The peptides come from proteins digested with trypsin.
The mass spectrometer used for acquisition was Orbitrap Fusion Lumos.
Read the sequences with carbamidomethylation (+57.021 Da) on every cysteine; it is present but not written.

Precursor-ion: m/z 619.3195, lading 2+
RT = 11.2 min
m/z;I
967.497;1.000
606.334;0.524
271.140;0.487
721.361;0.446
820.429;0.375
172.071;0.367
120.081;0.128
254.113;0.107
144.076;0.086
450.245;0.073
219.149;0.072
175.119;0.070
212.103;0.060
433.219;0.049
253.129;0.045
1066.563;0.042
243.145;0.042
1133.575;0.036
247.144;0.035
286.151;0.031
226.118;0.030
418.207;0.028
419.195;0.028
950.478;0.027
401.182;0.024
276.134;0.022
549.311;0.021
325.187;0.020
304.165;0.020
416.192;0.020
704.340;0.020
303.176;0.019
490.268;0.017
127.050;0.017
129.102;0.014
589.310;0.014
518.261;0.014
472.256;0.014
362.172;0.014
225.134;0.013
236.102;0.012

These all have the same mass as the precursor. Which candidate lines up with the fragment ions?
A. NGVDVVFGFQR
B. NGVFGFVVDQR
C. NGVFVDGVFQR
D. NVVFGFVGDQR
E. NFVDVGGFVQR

C fits best.

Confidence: high
Matched peaks: 175.119 = y1+; 303.176 = y2+; 450.245 = y3+; 549.311 = y4+; 606.334 = y5+; 721.361 = y6+; 820.429 = y7+; 967.497 = y8+; 1066.563 = y9+; 172.071 = b2+; 271.140 = b3+; 418.207 = b4+; 286.151 = y2-NH3+; 433.219 = y3-NH3+; 589.310 = y5-NH3+; 704.340 = y6-NH3+; 950.478 = y8-NH3+; 253.129 = b3-H2O+; 254.113 = b3-NH3+; 401.182 = b4-NH3+; 144.076 = a2+; 243.145 = a3+; 219.149 = VF-CO internal; 247.144 = VF internal; 276.134 = FQ internal; 304.165 = GVF internal; 362.172 = FVD internal; 419.195 = FVDG internal; 120.081 = imm F